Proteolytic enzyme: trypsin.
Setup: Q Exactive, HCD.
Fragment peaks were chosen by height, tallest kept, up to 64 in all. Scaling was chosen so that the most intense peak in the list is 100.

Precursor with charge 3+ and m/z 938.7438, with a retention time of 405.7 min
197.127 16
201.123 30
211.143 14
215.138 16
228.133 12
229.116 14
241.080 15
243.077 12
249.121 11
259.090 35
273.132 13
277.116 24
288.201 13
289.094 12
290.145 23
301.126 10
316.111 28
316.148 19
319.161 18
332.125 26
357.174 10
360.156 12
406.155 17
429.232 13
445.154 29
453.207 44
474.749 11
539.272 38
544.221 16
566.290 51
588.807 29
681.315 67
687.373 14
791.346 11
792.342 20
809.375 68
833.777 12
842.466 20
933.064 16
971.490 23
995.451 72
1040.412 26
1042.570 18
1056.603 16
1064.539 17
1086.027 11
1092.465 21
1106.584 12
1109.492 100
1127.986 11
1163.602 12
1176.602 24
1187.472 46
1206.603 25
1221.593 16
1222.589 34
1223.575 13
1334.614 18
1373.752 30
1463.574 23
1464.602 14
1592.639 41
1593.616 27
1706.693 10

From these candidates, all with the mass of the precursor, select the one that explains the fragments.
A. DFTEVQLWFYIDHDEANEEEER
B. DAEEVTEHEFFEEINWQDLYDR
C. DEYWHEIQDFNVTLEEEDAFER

B, that is, DAEEVTEHEFFEEINWQDLYDR. In terms of matched b and y ions, the counts are 0 for A, 15 for B and 0 for C.

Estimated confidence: confident
Fragment assignments: 290.145 y2 +DR, 453.207 y3 +Y, 566.290 y4 +L, 681.315 y5 +D, 809.375 y6 +Q, 995.451 y7 +W, 1109.492 y8 +N, 1222.589 y9 +I, 316.111 b3 +DAE, 445.154 b4 +E, 544.221 b5 +V, 1040.412 b9, 1187.472 b10 +F, 1463.574 b12 +FE, 1592.639 b13 +E, 792.342 y6-NH3, 1092.465 y8-NH3, 933.064 prec-NH3^3, 201.123 internal-VT, 228.133 internal-IN, 229.116 internal-EV, 241.080 internal-EE-H2O, 249.121 internal-EF-CO, 259.090 internal-EE, 273.132 internal-NW-CO, 277.116 internal-EF, 301.126 internal-NW, 357.174 internal-EIN, 406.155 internal-FEE